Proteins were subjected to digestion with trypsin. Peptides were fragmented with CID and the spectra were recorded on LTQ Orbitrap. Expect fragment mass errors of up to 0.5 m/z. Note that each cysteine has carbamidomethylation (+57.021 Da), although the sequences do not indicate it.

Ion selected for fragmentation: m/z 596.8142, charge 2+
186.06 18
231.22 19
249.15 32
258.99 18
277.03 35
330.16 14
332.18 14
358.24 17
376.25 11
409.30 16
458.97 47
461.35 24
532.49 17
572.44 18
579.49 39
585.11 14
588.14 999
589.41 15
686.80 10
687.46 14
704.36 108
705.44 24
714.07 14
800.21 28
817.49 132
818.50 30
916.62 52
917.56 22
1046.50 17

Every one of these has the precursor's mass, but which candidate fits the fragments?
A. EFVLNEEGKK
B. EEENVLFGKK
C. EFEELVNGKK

Answer: A, EFVLNEEGKK. A count of matched b and y ions gives 11 for A, 5 for B and 7 for C.

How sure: very strong
Identified fragments:
m/z 588.14: p-H2O²⁺
m/z 817.49: y7
m/z 704.36: y6
m/z 916.62: y8
m/z 458.97: y8²⁺
m/z 277.03: b2
m/z 249.15: a2
m/z 818.50: y7 M+1
m/z 705.44: y6 M+1
m/z 917.56: y8 M+1
m/z 332.18: y3